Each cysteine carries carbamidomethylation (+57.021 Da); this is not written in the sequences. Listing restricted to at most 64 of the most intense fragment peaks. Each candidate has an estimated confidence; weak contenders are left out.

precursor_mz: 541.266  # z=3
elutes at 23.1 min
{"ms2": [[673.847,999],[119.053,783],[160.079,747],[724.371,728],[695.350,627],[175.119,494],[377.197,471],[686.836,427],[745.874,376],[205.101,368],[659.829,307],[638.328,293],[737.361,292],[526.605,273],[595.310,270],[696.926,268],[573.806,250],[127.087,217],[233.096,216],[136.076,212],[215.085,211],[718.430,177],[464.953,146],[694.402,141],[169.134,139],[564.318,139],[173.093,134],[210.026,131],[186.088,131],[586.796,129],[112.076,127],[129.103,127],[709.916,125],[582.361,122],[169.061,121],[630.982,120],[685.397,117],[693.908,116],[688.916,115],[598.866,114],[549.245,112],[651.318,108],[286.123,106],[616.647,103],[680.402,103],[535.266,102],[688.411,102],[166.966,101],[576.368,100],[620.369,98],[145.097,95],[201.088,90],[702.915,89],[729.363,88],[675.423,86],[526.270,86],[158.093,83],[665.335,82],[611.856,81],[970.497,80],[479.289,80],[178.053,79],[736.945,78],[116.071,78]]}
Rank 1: MTAEAERIK(carb)GDAMR (80%); alternatively something unlisted (20%)
Assignments: 175.119 [y1], 377.197 [y3], 549.245 [y5], 595.310 [y10++], 659.829 [y11++], 695.350 [y12++], 745.874 [y13++], 233.096 [b2], 158.093 [y1-NH3], 586.796 [y10-NH3++], 651.318 [y11-NH3++], 686.836 [y12-NH3++], 737.361 [y13-NH3++], 215.085 [b2-H2O], 286.123 [b3-H2O], 205.101 [a2], 535.266 [p-H2O+++]

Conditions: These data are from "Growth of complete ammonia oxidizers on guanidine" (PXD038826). Sample origin: Candidatus Nitrospira inopinata. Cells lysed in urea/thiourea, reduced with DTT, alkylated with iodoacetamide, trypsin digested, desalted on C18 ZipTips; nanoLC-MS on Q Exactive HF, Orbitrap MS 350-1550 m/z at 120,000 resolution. Digestion of the proteins employed trypsin. Spectra from Q Exactive HF, fragmentation method HCD.